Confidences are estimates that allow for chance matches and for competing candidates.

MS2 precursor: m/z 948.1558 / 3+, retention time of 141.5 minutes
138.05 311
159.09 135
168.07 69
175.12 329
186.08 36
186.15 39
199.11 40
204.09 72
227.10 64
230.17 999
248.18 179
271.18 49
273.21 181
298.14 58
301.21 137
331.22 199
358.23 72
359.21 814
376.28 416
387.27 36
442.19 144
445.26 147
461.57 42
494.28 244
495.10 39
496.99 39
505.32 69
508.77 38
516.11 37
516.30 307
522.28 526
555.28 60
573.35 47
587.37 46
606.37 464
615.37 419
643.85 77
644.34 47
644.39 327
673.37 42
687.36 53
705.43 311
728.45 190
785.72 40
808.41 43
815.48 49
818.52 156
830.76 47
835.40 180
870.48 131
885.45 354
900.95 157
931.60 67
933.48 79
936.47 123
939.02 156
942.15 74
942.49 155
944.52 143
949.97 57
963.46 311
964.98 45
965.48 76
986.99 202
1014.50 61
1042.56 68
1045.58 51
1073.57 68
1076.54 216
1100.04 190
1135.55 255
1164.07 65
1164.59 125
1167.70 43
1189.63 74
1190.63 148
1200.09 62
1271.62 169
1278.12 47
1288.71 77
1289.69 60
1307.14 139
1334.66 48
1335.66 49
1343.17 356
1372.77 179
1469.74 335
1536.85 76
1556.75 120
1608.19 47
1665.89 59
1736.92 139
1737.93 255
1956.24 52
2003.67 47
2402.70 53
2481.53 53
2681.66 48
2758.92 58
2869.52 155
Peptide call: [TMT6plex]-AGSAVISEEGRSPGSGEATPEAWVIR, probability 0.99
Modifications: a TMT 6/10/11-plex tag on the N-terminus
Molecular formula: C119[13C]4H197N34[15N]O42
Precursor error: -0.1 ppm
Backbone bonds with an ion: 19 of 25
Protein match: Diacylglycerol kinase theta (DGKQ, P52824)
Residues: 365-390
Taxon: Homo sapiens
Neutral mass: 2841.446 Da
Labelled peaks: 175.12 -> y1 +R, 387.27 -> y3 +VI, 573.35 -> y4 +W, 644.39 -> y5 +A, 870.48 -> y7 +PE, 1042.56 -> y9 +AT, 1469.74 -> y14, 885.45 -> y17++ +GRS, 949.97 -> y18++ +E, 1164.07 -> y22++, 1271.62 -> y25++ +GSA, 301.21 -> b1 +[TMT6plex]-A, 358.23 -> b2 +G, 445.26 -> b3 +S, 516.30 -> b4 +A, 615.37 -> b5 +V, 728.45 -> b6 +I, 815.48 -> b7 +S, 944.52 -> b8 +E, 1073.57 -> b9 +E, 643.85 -> b11++ +GR, 687.36 -> b12++ +S, 900.95 -> b17++, 936.47 -> b18++ +A, 986.99 -> b19++ +T, 1100.04 -> b21++ +PE, 1135.55 -> b22++ +A, 1278.12 -> b24++ +WV, 1334.66 -> b25++ +I, 271.18 -> y2-NH3, 273.21 -> a1, 587.37 -> a5, 942.15 -> p-H2O+++, 942.49 -> p-NH3+++, 298.14 -> internal PEA, 159.09 -> immonium W, 230.17 -> intact tag

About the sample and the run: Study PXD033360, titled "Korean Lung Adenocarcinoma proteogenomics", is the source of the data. Sample source (organism): Homo sapiens. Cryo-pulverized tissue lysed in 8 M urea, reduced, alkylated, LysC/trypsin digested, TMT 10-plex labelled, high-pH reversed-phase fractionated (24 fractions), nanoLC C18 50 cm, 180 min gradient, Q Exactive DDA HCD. Sample conditions: material: lung tissue; clinical group: never-smoker lung adenocarcinoma without EGFR or ALK alteration; extract: tryptic peptides, high-pH reversed-phase fraction, global proteome; fraction: 1. Proteins were subjected to digestion with trypsin. For these measurements the instrument was Q Exactive and fragmentation was done by HCD.